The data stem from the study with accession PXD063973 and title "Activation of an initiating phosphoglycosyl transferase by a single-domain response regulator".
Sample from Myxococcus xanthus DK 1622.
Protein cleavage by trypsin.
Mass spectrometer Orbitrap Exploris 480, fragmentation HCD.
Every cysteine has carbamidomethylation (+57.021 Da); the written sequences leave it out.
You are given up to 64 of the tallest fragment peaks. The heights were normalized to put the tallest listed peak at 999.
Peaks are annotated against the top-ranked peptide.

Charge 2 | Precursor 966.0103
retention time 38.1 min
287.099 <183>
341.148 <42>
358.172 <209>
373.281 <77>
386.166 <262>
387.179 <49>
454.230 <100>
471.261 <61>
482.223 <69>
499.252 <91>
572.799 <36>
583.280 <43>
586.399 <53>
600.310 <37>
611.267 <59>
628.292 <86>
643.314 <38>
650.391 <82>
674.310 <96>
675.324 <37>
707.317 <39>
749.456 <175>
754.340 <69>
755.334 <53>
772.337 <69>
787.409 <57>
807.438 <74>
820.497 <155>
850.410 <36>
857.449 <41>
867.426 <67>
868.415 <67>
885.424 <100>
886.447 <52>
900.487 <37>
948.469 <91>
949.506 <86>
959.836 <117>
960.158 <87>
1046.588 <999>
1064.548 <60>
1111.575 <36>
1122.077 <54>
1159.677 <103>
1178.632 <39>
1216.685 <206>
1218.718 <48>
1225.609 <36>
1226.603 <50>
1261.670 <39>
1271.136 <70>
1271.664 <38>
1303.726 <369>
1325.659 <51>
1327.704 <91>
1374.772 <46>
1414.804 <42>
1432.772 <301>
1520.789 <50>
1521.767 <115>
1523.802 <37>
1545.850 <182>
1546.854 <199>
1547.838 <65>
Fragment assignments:
y3 373.281
y5 586.399
y7 820.497
y9 1046.588
y10 1159.677
y11 1216.685
y12 1303.726
y13 1432.772
y14 1545.850
b3 287.099
b4 386.166
b5 499.252
b6 628.292
b8 772.337
b9 885.424
b5-NH3 482.223
b6-NH3 611.267
b8-H2O 754.340
b9-H2O 867.426
b9-NH3 868.415
a4 358.172
internal-PESFNV 674.310
y14 iso1 1546.854
Proposed sequence: GDNVLESGLPESFNVLLK, probability 99%
Theoretical neutral mass: 1930.0048 Da
Mass error: +0.7 ppm
Bond coverage: 10 of 17
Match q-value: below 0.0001
Precursor neutral mass: 1930.006 Da
Order not shown by the fragments: G1-N3, P10-E11, S12-F13, N14-V15, L16-K18